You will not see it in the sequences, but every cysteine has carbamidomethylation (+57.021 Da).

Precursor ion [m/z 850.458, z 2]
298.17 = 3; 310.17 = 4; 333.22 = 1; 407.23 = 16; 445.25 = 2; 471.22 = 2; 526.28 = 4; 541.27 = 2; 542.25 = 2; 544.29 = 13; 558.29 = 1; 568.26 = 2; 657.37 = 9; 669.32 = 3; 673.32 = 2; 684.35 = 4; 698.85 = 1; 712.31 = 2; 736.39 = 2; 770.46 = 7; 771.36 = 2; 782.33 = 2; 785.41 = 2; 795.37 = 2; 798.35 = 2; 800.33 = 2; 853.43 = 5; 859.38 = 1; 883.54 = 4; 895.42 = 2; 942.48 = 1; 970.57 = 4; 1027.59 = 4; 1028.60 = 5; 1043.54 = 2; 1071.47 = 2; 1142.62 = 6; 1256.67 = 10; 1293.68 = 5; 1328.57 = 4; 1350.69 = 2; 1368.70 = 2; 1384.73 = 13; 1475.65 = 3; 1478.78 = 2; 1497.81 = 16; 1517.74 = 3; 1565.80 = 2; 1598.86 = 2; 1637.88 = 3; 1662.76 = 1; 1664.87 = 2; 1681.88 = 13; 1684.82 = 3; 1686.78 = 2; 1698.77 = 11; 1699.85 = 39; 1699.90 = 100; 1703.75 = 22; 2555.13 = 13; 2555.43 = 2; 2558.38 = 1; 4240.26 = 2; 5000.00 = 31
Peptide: TTIQNDGSLIIHPYK, probability 99%
Modified residues: none
Elemental formula: C76H122N20O24
Explained intensity: 54%
Bonds covered: 13 of 14
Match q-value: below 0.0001
Order not fixed by the main ion series: Y14-K15
Fragment assignments: [(1699.90, "precursor"), (407.23, "y3"), (1497.81, "y13"), (544.29, "y4"), (1384.73, "y12"), (1256.67, "y11"), (657.37, "y5"), (770.46, "y6"), (1142.62, "y10"), (1293.68, "b12"), (1028.60, "y9 isotope"), (1027.59, "y9"), (970.57, "y8"), (883.54, "y7"), (310.17, "y2"), (526.28, "y4-H2O"), (684.35, "y12-NH3^2+"), (298.17, "b3-H2O"), (1598.86, "y14"), (471.22, "int. IQND"), (1043.54, "b10"), (541.27, "b5-NH3"), (673.32, "b6"), (558.29, "b5")]

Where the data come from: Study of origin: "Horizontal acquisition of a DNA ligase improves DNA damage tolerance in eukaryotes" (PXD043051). The sample is from Adineta vaga. Sample details: material: whole animal soluble protein extract. The enzyme used for digestion was trypsin. MS instrument: timsTOF Pro.